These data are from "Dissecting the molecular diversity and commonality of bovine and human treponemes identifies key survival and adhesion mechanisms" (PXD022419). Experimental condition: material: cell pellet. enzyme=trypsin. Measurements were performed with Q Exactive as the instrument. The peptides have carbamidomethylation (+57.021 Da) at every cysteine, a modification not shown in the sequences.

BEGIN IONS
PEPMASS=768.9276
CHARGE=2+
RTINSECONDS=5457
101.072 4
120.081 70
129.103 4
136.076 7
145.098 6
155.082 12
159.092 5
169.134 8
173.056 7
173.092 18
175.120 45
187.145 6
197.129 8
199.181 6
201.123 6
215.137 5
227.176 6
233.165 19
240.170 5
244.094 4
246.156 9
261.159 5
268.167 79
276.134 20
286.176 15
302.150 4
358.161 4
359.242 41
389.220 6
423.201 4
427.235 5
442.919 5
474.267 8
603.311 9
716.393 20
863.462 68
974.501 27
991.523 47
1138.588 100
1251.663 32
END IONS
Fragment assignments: y1 +R 175.12, y2 +A 246.16, y3 +I 359.24, y4 +D 474.27, y5 +E 603.31, y6 +L 716.39, y7 +F 863.46, y8 +Q 991.52, y9 +F 1138.59, y10 +L 1251.66, b2 +AT 173.09, b3 +I 286.18, y8-NH3 974.50, b2-H2O 155.08, b3-H2O 268.17, a2 145.10, internal TI-CO 187.15, internal TI-H2O 197.13, internal IL-CO 199.18, internal TI 215.14, internal IL 227.18, internal LF-CO 233.17, internal LF 261.16, internal FQ 276.13, internal LED 358.16, internal LFQ 389.22, internal FQF 423.20, imm(Q) 101.07, imm(F) 120.08
Match: ATILFQFLEDIAR (0.99)
PTMs: none
Neutral mass: 1535.841 Da
Residues the ladder does not order: A1-T2